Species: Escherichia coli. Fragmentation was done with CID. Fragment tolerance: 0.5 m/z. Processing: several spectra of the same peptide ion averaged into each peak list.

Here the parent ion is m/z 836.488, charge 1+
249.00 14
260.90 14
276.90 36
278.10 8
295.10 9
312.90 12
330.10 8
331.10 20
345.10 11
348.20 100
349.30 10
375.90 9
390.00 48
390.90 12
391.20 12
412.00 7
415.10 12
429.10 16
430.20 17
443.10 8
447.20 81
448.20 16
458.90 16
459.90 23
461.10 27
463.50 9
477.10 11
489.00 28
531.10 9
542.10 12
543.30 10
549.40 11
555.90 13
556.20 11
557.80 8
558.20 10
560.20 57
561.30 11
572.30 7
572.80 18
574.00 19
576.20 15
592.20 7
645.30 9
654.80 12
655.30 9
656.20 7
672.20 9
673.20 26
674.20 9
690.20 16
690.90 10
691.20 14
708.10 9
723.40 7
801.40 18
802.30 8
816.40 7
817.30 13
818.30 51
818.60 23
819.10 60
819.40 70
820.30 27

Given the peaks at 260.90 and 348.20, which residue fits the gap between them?
A gap of 87.30 fits serine (S), residue mass 87.03.

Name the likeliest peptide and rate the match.
LYIVSNK
Estimated confidence: 99%
Next best: none close

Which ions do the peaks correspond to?
a(2)	249.00
y(2)	260.90
b(2)	276.90
y(3)	348.20
b(3)	390.00
b(3) M+1	390.90
y(4)-H2O	429.10
y(4)	447.20
y(4) M+1	448.20
a(4)	461.10
b(4)	489.00
b(5)-H2O	558.20
y(5)	560.20
y(5) M+1	561.30
b(5)	576.20
b(6)-H2O	672.20
b(6)	690.20
p-H2O	818.30